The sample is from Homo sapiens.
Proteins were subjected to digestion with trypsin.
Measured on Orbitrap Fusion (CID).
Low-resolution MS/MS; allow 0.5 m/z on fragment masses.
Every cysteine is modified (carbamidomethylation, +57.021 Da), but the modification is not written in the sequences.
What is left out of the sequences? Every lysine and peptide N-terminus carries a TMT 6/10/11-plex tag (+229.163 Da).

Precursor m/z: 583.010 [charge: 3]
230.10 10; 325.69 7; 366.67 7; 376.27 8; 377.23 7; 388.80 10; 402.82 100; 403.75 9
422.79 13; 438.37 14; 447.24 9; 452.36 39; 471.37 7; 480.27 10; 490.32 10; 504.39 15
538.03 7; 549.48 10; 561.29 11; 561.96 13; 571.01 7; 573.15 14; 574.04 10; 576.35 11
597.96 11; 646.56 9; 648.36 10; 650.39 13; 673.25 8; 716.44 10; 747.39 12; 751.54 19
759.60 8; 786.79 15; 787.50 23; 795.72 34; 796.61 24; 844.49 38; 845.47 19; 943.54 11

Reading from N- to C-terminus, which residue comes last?
Arginine, symbol R.

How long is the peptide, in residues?
14 residues in total.

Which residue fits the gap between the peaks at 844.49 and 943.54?
The gap is 99.05, which matches valine (V), residue mass 99.07.

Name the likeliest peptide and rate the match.
SYPARVPPPPPIAR [99%]

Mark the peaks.
b5++: 402.82
b6++ or a2: 452.36
y8: 844.49
b12++: 751.54
y8 iso1: 845.47
y4-H2O: 438.37
y8++: 422.79
y6: 650.39
y7: 747.39
y9: 943.54
b9++: 597.96
b2: 480.27
b8++: 549.48
b4: 648.36
b10++: 646.56
y6++: 325.69

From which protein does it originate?
Heterogeneous nuclear ribonucleoproteins C1/C2 (HNRNPC, P07910), residues 138 to 151.

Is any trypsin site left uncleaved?
The enzyme failed to cut after R5, giving a count of 1.

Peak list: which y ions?
y6, y7, y8 and y9.

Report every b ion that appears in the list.
b2, b4, b5, b8, b9, b10 and b12.